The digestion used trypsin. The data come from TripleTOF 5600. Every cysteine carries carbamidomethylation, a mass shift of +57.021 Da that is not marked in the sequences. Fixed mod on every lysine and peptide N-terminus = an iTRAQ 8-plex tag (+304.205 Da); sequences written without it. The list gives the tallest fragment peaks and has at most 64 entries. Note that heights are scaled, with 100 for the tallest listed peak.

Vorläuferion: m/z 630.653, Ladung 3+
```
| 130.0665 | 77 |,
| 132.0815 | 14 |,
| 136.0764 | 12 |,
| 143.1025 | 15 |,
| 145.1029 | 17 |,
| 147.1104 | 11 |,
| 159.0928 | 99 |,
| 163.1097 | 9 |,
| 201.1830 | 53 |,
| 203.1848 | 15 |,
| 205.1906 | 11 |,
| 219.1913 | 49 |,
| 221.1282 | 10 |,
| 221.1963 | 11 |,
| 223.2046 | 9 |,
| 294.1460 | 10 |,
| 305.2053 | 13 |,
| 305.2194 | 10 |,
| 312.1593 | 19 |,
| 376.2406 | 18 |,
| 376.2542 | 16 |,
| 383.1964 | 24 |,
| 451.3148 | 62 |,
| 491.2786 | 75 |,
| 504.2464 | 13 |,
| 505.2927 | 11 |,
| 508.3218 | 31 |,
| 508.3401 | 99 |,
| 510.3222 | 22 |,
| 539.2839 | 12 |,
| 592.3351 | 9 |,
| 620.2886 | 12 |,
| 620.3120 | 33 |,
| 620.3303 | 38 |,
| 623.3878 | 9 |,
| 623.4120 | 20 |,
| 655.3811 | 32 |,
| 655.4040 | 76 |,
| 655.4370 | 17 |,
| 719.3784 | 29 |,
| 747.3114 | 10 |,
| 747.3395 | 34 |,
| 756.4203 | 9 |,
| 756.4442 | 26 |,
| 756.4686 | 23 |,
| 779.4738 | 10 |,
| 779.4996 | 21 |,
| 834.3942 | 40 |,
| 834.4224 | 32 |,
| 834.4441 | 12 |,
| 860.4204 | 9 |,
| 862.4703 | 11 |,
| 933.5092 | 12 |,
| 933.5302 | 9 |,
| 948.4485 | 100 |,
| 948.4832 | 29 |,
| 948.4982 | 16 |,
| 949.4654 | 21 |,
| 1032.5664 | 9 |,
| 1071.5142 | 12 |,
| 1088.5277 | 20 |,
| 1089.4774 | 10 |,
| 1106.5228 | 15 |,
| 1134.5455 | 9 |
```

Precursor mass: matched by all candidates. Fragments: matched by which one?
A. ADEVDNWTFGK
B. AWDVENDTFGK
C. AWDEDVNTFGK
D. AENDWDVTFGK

Answer: A
b and y ions matched: 11 for A, 6 for B, 6 for C and 7 for D.

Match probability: 0.99
Peak annotations:
m/z 451.3148: y1
m/z 508.3401: y2
m/z 655.4040: y3
m/z 756.4442: y4
m/z 376.2542: b1
m/z 491.2786: b2
m/z 620.3120: b3
m/z 719.3784: b4
m/z 834.4224: b5
m/z 948.4485: b6
m/z 1134.5455: b7
m/z 592.3351: a3
m/z 159.0928: immonium W